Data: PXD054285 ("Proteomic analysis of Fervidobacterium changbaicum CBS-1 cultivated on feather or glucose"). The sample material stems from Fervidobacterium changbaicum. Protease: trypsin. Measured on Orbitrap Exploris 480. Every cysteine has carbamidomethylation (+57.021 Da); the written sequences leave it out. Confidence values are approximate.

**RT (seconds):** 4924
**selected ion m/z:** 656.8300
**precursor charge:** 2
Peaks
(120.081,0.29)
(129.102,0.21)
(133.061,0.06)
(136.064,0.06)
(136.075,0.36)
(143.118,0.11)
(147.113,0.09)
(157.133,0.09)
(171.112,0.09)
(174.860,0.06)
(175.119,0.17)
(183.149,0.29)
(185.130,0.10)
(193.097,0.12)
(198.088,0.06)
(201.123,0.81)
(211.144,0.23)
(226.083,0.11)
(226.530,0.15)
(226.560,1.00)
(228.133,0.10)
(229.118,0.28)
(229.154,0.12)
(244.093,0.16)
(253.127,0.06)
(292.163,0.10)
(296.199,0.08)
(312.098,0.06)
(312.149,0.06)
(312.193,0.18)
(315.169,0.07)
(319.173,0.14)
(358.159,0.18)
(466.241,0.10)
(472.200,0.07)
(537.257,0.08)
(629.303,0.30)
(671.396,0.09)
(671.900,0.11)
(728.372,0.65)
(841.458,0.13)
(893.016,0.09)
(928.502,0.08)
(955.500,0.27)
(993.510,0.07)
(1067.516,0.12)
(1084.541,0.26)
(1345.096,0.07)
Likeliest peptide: DIENIVYFGSR
Estimated confidence: very high, 99%
PTMs: none
Calculated monoisotopic mass: 1311.6459 Da
Precursor mass error: -0.4 ppm
Bond coverage: 8 of 10
Species: Fervidobacterium changbaicum
Residues whose order the peaks leave open: D1-I2, G9-S10
Peak identities: {"y(1)": 175.119, "y(3)": 319.173, "y(4)": 466.241, "y(5)": 629.303, "y(6)": 728.372, "y(7)": 841.458, "y(8)": 955.500, "y(9)": 1084.541, "b(2)": 229.118, "b(3)": 358.159, "b(4)": 472.200, "y(9)-NH3": 1067.516, "a(2)": 201.123, "int EN-H2O": 226.083, "int NI": 228.133, "int EN": 244.093, "immonium F": 120.081, "immonium Y": 136.075}